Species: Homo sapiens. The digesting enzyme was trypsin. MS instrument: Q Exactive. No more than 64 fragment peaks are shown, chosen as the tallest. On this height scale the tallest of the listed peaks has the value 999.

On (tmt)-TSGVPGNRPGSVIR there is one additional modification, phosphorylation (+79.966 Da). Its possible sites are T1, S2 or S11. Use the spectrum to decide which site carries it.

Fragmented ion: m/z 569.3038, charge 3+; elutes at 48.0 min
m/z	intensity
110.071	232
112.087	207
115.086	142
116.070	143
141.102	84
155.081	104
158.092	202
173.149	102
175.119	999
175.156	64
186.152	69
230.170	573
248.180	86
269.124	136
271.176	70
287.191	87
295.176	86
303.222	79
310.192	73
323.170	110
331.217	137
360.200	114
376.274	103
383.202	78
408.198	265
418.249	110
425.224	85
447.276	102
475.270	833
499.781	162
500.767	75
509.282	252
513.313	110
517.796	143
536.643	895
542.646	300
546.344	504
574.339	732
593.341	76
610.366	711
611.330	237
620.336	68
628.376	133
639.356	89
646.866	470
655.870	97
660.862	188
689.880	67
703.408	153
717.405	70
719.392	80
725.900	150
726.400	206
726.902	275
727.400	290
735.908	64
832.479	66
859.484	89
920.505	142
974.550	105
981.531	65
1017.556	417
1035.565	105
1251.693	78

It sits on S11: (tmt)-TSGVPGNRPGS(ph)VIR. The assignment to S11 agrees with b3 at 475.270, b8(2+) at 499.781 and b4 at 574.339, while the assignment to S2 does not. S11 accounts for b3 at 475.270, b8(2+) at 499.781 and b4 at 574.339, which T1 cannot do.

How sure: 0.99
Fragment matches: 112.087 immonium R-NH3, 155.081 int(PG), 158.092 y1-NH3, 175.119 y1, 230.170 intact tag, 269.124 y4-NH3(2+), 271.176 y2-NH3, 303.222 a1, 331.217 b1, 418.249 b2, 425.224 int(PGNR), 447.276 a3, 475.270 b3, 499.781 b8(2+), 513.313 y5-H3PO4, 517.796 y10-H3PO4(2+), 536.643 precursor-H3PO4(3+), 546.344 a4, 574.339 b4, 610.366 y6-H3PO4, 611.330 b11-H3PO4(2+), 639.356 y13-H3PO4(2+), 660.862 b12-H3PO4(2+), 717.405 b13-H3PO4(2+), 981.531 b8-NH3